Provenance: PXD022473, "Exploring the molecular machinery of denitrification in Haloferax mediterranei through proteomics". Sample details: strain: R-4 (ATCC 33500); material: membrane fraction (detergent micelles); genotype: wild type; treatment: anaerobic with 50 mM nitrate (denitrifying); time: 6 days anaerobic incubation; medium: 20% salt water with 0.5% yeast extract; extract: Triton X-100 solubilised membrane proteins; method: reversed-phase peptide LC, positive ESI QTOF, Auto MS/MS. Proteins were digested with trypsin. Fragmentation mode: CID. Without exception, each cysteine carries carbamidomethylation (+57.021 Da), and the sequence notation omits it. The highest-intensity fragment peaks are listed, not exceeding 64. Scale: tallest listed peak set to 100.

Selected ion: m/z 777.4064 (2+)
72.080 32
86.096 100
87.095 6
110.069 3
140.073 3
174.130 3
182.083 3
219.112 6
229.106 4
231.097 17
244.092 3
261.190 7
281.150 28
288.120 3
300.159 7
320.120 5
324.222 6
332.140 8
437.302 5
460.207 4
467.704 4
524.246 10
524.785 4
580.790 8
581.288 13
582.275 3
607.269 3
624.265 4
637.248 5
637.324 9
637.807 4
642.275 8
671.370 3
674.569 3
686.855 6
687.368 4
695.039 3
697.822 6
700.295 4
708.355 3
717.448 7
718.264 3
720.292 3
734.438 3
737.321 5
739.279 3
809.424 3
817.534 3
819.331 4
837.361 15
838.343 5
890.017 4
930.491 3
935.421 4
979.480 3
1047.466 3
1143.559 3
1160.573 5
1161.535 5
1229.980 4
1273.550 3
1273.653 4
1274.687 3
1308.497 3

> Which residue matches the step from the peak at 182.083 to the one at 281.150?
The gap comes to 99.067. The residue that fits is valine (V), residue mass 99.068.

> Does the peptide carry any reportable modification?
None.

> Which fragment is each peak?
m/z 72.080: imm. V
m/z 86.096: imm. L/I
m/z 182.083: y1
m/z 231.097: b2
m/z 281.150: y2
m/z 332.140: b3
m/z 460.207: b4
m/z 717.448: y6
m/z 720.292: b6-H2O
m/z 837.361: b7
m/z 1143.559: b10-NH3
m/z 1160.573: b10
m/z 1273.653: b11

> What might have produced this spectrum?
TETQYDVPILIVY (99%)

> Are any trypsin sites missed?
There are none.

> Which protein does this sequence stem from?
Poly(3-hydroxyalkanoate) polymerase subunit PhaC (phaC, I3R9Z4), residues 63 to 75.